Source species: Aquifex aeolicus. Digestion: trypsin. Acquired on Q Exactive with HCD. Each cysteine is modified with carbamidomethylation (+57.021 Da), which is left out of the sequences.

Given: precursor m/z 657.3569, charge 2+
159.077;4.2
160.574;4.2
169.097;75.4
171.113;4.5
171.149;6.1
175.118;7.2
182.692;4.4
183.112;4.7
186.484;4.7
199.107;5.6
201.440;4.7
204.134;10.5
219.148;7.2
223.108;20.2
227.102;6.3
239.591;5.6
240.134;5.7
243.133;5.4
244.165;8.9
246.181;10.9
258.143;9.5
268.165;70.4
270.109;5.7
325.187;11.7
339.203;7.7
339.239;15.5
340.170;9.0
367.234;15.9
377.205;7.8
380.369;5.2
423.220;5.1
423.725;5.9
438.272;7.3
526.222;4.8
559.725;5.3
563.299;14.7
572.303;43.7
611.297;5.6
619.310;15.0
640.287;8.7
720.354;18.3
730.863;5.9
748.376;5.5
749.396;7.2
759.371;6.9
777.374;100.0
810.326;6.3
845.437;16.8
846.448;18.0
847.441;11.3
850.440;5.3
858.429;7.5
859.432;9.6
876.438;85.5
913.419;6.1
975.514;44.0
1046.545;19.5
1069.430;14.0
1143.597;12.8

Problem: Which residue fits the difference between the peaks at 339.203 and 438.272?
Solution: Between the peaks lies a gap of 99.069, matching valine (V), for which the residue mass is 99.068.

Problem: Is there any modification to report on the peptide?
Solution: The answer is no.

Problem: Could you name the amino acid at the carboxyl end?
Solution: K (lysine).

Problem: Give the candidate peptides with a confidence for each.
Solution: GIPAVVGTGNATEK
Probability: 0.99

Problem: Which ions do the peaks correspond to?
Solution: y3+ +TEK = 377.21, y6+ +GNA = 619.31, y7+ +T = 720.35, y8+ +G = 777.37, y9+ +V = 876.44, y10+ +V = 975.51, y11+ +A = 1046.55, y12+ +P = 1143.60, y12++ = 572.30, b2+ +GI = 171.11, b3+ +P = 268.17, b4+ +A = 339.20, b5+ +V = 438.27, y2-H2O+ = 258.14, y8-H2O+ = 759.37, y9-H2O+ = 858.43, y12-H2O++ = 563.30, internal GT = 159.08, internal PA = 169.10, internal PAVV = 367.23

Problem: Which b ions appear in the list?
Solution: b2, b3, b4 and b5.

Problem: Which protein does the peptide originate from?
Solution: Phosphoenolpyruvate synthase (ppsA, O67899), residues 442 to 455.

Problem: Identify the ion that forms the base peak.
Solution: The ion y8+ accounts for m/z 777.374: the last 8 residues (GTGNATEK), charge 1+.

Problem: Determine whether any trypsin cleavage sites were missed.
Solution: None were missed.